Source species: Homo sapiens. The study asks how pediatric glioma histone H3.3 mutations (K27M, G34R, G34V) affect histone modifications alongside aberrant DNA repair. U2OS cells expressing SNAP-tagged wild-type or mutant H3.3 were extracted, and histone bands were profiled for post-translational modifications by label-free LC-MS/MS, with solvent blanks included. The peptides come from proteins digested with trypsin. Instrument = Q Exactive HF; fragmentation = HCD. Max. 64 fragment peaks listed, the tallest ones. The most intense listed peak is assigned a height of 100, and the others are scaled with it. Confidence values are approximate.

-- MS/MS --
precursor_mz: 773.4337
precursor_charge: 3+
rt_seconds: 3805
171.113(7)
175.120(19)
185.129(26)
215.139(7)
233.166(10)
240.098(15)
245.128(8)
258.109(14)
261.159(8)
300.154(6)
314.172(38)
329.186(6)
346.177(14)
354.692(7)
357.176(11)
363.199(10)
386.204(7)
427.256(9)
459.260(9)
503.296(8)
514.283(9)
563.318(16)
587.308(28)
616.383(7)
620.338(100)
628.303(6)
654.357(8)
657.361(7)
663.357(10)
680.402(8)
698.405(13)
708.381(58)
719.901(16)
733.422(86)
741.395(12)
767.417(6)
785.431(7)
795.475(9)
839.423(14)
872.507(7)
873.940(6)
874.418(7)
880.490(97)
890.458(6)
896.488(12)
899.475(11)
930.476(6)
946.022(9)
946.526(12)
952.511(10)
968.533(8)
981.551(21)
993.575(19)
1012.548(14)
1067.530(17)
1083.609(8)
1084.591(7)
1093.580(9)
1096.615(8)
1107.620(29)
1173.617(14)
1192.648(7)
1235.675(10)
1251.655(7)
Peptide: LAELSK(prop)SNK(prop)QNLFLGSLTSR
P(correct): 85%
Also possible: another sequence or form, probability 15%
Formula: C102H172N28O33
Theoretical neutral mass: 2317.2642 Da
Error: +6.5 ppm
Intensity explained: 62%
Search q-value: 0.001
Observed mass: 2317.279 Da
Order taken from the database: L1-A2, S16-L17, T18-S19
Fragment ions:
171.113: int LG
175.120: y1
185.129: b2
215.139: int LT
233.166: int LF-CO
245.128: y2-NH3
261.159: int LF
314.172: b3
346.177: y3-NH3
363.199: y3
386.204: int K(prop)SN
427.256: b4
459.260: y4-NH3
514.283: b5
563.318: y5
620.338: y6
654.357: b11-H2O^2
663.357: b11^2
680.402: b6-H2O
698.405: b6
719.901: b12^2
733.422: y7
767.417: y13^2
880.490: y8
899.475: b8
946.526: y16^2
993.575: y9
1083.609: b9
1107.620: y10
1235.675: y11